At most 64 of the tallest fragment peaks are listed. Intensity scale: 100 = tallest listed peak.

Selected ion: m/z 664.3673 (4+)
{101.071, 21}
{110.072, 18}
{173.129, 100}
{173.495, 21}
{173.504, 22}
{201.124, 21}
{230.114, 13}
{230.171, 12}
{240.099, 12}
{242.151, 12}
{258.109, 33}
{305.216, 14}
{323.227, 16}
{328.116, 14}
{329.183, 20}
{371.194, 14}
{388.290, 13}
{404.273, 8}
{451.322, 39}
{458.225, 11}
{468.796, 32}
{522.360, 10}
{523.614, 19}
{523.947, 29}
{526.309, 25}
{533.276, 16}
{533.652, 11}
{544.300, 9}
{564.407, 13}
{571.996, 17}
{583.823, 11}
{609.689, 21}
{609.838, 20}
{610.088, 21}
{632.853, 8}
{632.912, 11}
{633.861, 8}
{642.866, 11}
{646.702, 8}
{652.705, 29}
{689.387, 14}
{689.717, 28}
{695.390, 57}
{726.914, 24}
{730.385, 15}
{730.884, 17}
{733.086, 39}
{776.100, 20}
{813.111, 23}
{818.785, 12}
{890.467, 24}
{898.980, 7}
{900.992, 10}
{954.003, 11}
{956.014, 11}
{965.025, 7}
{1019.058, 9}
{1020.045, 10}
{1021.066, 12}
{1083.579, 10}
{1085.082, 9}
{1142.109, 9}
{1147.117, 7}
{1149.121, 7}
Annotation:
- 451.322: y1
- 404.273: y4++
- 468.796: y5++
- 526.309: y6++
- 583.823: y7++
- 533.652: y8+++
- 571.996: y9+++
- 609.689: y10+++
- 652.705: y11+++
- 695.390: y12+++
- 733.086: y13+++
- 776.100: y14+++
- 818.785: y15+++
- 201.124: b2
- 329.183: b3
- 458.225: b4
- 173.129: a2
- 230.114: int. QE-CO
- 240.099: int. QE-H2O
- 242.151: int. IQ
- 258.109: int. QE
- 371.194: int. IQE
- 101.071: imm. Q
- 305.216: whole tag
Putative peptide: SIQEIQELDK(+304.21)DDESLRK(+304.21) (high)
Modified residues: a TMTpro tag on K10 and a TMTpro tag on K17
Share of listed intensity explained: 51%
Bond coverage: 13 of 16
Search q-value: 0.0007
From protein: Rho GDP-dissociation inhibitor 1 (Arhgdia, Q99PT1)
Location: 34-50
Organism: Mus musculus
Observed mass: 2653.440 Da
Order not shown by the fragments: S1-I2, S14-R16

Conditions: The sample is from Mus musculus. The study tests whether the microbial metabolite imidazole propionate (ImP) drives atherosclerosis through the imidazoline-1 receptor in myeloid cells. Mouse bone marrow-derived macrophages and embryonic fibroblasts were treated in vitro with or without ImP (10 µM), with or without the receptor antagonist AGN192403, for 3 h, then analysed by proteomics and phosphoproteomics. For digestion, trypsin was used. The measurements used Orbitrap Fusion as the mass spectrometer and HCD for fragmentation.